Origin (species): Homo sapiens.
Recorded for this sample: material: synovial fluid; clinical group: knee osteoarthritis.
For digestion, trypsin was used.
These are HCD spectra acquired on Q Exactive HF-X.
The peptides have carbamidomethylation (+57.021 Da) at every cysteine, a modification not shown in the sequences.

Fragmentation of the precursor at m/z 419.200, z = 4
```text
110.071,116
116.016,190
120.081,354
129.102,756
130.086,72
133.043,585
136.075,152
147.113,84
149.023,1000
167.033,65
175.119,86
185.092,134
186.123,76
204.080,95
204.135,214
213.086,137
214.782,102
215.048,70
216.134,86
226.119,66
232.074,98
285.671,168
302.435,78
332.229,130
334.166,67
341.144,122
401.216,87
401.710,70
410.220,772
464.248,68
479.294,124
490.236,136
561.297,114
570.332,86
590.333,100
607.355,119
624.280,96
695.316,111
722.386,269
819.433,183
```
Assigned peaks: y1 +K (147.113), y2 +G (204.135), y3 +K (332.229), y4 +F (479.294), y5 +Q (607.355), y6 +D (722.386), y7 +P (819.433), y7 2+ (410.220), y8 2+ +C (490.236), b2 +SK (216.134), b4 +FT (464.248), b5 +C (624.280), b6 +A (695.316), y1-H2O (129.102), y1-NH3 (130.086), y2-H2O (186.123), y5-NH3 (590.333), y7-H2O 2+ (401.216), y7-NH3 2+ (401.710), int(PD-CO) (185.092), int(CA-CO) (204.080), int(PD) (213.086), int(CA) (232.074), int(PDQ) (341.144), imm(F) (120.081), imm(C(cam)) (133.043)
Top candidate: SKFTCACPDQFKGK, probability 0.99
Modifications: only the fixed ones
Molecular formula: C72H112N20O22S2
Monoisotopic mass: 1672.7701 Da
Intensity explained: 68%
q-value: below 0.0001
Source protein: Factor VII-activating protease (HABP2, Q14520)
Protein positions: 172-185
Species: Homo sapiens
Order not fixed by the main ion series: S1-K2, F3-T4